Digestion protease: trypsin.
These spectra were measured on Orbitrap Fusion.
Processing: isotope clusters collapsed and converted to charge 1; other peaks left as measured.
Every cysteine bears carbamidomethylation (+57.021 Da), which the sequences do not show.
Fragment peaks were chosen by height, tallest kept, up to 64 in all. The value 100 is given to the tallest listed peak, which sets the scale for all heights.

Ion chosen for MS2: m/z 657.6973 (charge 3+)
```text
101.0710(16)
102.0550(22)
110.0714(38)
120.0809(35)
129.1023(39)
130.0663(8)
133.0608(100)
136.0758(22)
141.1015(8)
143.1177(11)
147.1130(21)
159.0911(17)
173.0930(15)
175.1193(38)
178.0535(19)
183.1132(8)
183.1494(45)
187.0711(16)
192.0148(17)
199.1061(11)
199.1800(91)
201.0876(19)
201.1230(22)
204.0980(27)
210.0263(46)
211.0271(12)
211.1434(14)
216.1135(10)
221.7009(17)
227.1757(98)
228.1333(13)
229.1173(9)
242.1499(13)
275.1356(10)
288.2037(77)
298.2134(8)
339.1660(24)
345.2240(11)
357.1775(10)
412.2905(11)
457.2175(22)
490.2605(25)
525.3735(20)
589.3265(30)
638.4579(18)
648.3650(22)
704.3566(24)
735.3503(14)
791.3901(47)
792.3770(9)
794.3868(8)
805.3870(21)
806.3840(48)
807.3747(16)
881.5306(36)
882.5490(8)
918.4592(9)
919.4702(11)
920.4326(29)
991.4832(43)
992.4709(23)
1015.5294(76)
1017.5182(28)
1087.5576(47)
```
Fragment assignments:
102.0550: immonium E
141.1015: b3-H2O++
175.1193: y1
211.1434: b2-NH3
228.1333: internal GVA
288.2037: y2
298.2134: internal AIL
357.1775: internal IADG
412.2905: b4
490.2605: y4
525.3735: b5
589.3265: y5
638.4579: b6
704.3566: y6
791.3901: y7
881.5306: b9
920.4326: y8
991.4832: y9
Sequence: KVAILIADGVAESDVSDLR [confident, 99%]
Modified residues: none
Elemental formula: C85H147N23O30
Theoretical neutral mass: 1970.0684 Da
Error: +0.8 ppm
Matched intensity: 28%
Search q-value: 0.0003